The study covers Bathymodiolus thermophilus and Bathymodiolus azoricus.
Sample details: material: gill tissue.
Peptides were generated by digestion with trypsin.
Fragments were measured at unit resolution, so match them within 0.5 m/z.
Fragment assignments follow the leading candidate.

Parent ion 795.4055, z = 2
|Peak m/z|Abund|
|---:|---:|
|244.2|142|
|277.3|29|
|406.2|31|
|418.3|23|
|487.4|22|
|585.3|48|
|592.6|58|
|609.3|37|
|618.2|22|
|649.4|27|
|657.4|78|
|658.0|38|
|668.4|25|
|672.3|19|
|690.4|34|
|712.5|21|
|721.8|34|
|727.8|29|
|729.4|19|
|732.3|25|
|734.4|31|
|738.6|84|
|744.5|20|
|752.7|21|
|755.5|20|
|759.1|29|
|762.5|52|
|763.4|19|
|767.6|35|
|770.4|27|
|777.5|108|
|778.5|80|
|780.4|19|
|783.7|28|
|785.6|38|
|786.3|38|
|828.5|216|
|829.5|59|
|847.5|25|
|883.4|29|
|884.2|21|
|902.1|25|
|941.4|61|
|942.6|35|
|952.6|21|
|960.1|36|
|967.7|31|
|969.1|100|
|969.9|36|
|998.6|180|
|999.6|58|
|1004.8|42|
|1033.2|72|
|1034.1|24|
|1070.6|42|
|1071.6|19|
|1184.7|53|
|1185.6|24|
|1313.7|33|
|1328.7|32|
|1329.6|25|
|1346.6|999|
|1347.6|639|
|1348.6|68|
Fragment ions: 244.2 is y2, 487.4 is y4, 618.2 is y5, 828.5 is y7, 998.6 is y9, 1184.7 is y10, 1313.7 is y11, 657.4 is y11(2+), 277.3 is b2, 406.2 is b3, 649.4 is b5, 762.5 is b6, 1346.6 is b11, 744.5 is b6-18, 1328.7 is b11-18, 734.4 is a6, 763.4 is b6 iso1, 829.5 is y7 iso1, 999.6 is y9 iso1, 1185.6 is y10 iso1, 1347.6 is b11 iso1
Candidate: FEEWGLPLMKDPK (confidence 0.99)
Molecular formula: C75H112N16O20S
Monoisotopic mass: 1588.7960 Da
Precursor mass error: +0.3 ppm
Matched intensity: 63%
Bonds covered: 8 of 12
From protein: AprA (aprA, A8JZM3)
Residues: 106-118